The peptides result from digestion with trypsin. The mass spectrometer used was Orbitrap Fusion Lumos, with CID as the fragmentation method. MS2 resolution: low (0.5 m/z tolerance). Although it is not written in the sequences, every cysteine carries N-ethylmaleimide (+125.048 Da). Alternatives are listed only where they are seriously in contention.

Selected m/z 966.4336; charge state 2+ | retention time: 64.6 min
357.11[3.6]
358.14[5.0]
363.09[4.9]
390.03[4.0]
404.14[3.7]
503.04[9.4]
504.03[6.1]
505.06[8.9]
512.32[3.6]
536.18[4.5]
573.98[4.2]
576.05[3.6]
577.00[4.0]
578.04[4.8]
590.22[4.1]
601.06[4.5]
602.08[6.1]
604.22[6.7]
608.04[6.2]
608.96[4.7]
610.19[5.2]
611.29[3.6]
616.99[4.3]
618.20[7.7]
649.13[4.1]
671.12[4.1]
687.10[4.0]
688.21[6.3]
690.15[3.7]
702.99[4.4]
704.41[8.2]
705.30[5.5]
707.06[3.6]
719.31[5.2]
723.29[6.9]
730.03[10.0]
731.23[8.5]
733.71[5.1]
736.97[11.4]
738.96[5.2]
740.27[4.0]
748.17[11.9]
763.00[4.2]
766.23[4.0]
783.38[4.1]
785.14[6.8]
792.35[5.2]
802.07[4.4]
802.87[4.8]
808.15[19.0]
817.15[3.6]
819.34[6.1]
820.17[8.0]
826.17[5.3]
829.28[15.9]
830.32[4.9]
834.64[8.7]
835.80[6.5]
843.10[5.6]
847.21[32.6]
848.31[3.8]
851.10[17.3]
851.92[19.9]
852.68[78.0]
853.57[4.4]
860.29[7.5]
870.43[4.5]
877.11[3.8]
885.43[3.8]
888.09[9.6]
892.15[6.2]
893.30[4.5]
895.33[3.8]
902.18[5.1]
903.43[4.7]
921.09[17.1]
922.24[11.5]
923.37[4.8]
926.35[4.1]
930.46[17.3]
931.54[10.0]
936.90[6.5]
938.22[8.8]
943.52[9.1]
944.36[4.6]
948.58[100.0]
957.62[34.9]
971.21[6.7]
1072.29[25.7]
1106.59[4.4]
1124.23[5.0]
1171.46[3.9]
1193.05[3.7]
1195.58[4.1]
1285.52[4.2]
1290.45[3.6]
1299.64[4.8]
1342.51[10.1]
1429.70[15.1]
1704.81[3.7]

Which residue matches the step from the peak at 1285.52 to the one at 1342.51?
Observed 56.99, residue mass 57.02, matched to glycine (G).

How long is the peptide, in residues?
Length: 18 residues.

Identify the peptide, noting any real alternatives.
MEEISGNVTYAEGFAADK
Match confidence: almost certain

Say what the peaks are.
404.14 -> y4; 608.04 -> y6; 736.97 -> y7; 808.15 -> y8; 971.21 -> y9; 1072.29 -> y10; 1171.46 -> y11; 1285.52 -> y12; 1342.51 -> y13; 1429.70 -> y14; 390.03 -> b3; 503.04 -> b4; 860.29 -> b8; 1124.23 -> b10; 843.10 -> b8-NH3; 957.62 -> p-H2O^2